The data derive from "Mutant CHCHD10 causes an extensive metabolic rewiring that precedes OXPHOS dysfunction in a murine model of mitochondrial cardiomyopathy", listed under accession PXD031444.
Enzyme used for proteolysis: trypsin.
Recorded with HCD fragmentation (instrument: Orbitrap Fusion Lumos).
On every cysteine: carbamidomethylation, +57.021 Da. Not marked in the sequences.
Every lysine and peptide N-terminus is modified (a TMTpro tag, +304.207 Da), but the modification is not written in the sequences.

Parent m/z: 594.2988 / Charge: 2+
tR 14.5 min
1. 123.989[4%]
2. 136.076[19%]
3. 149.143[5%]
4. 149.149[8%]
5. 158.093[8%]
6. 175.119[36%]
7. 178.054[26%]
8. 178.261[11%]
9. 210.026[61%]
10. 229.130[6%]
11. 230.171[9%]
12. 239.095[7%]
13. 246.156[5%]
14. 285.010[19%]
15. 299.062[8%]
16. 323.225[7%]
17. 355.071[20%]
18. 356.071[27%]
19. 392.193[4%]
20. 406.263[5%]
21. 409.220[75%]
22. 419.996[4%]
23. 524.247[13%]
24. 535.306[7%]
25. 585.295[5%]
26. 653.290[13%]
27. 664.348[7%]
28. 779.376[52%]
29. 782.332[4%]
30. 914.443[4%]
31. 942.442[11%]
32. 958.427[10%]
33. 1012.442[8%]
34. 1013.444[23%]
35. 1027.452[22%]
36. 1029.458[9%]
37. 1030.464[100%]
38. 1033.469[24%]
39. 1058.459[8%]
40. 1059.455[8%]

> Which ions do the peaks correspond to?
175.119,y1
246.156,y2
409.220,y3
524.247,y4
653.290,y5
782.332,y6
406.263,b1
535.306,b2
664.348,b3
779.376,b4
942.442,b5
158.093,y1-NH3
229.130,y2-NH3
392.193,y3-NH3
914.443,a5
585.295,p-H2O^2+
136.076,immonium Y

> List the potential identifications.
TEEDYAR
Posterior probability: 99%
Competing matches: none in contention

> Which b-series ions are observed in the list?
b1, b2, b3, b4 and b5.

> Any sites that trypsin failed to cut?
Missed cleavages: none.

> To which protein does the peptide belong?
Protein CREG1 (Creg1, O88668), residues 162 to 168.